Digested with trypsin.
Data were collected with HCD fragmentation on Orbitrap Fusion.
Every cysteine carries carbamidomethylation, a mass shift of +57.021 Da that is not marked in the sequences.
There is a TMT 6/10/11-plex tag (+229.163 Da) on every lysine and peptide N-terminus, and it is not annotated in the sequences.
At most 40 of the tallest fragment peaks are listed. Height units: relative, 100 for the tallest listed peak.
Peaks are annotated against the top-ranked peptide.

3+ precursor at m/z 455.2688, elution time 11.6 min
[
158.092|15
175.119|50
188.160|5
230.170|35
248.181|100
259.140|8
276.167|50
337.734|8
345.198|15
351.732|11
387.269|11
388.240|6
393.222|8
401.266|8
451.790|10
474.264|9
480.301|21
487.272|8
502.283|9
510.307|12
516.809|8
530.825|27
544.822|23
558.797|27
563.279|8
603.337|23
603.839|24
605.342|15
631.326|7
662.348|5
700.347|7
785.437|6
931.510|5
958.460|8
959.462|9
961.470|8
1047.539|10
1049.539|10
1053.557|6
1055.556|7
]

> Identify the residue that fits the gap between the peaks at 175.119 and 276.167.
gap=101.048; residue=threonine (T); residue mass=101.048

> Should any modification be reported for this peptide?
No, there is none to report.

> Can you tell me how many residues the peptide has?
It contains 8 residues.

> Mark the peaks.
175.12  y1 +R
276.17  y2 +T
563.28  y5 +TGE
662.35  y6 +V
510.31  y7^2 +K
345.20  b1 +D
351.73  b2^2 +K
401.27  b3^2 +V
451.79  b4^2 +T
480.30  b5^2 +G
544.82  b6^2 +E
158.09  y1-NH3
259.14  y2-NH3
230.17  cleaved tag

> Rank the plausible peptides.
DKVTGETR 99%

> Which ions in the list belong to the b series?
b1, b2, b3, b4, b5 and b6.

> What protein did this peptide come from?
Paralemmin-1 (Palm, Q920Q0), residues 178 to 185.